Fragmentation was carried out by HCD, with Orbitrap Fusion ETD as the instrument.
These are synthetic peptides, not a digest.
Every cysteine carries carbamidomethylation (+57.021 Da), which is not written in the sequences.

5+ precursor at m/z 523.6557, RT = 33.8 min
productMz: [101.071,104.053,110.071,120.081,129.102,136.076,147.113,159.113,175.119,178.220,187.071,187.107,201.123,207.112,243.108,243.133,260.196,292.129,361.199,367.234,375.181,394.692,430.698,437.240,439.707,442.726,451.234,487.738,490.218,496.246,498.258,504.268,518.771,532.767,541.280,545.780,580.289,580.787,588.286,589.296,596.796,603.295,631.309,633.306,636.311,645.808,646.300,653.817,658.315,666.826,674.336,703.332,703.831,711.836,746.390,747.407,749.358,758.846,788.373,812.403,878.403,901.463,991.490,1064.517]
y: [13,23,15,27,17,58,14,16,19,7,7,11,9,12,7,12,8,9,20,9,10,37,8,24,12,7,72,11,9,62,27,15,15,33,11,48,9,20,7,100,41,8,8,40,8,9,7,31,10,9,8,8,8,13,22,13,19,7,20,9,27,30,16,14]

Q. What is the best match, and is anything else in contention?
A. TNHHLANLYQNMSVLENHHWR 0.99

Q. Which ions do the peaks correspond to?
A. {"175.12": "y1+", "361.20": "y2+", "498.26": "y3+", "749.36": "y5+", "375.18": "y5++", "878.40": "y6+", "439.71": "y6++", "991.49": "y7+", "496.25": "y7++", "545.78": "y8++", "589.30": "y9++", "711.84": "y11++", "490.22": "b4+", "603.30": "b5+", "674.34": "b6+", "788.37": "b7+", "394.69": "b7++", "901.46": "b8+", "451.23": "b8++", "1064.52": "b9+", "532.77": "b9++", "596.80": "b10++", "653.82": "b11++", "430.70": "y6-H2O++", "487.74": "y7-NH3++", "580.29": "y9-H2O++", "580.79": "y9-NH3++", "645.81": "y10-H2O++", "646.30": "y10-NH3++", "703.33": "y11-NH3++", "442.73": "b8-NH3++", "588.29": "b10-NH3++", "159.11": "SV-CO internal", "187.11": "SV internal", "243.11": "QN internal", "243.13": "LE internal", "292.13": "YQ internal", "101.07": "immonium Q", "104.05": "immonium M", "110.07": "immonium H", "136.08": "immonium Y", "703.83": "y11-NH3++ M+1"}

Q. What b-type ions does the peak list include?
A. b4, b5, b6, b7, b8, b9, b10 and b11.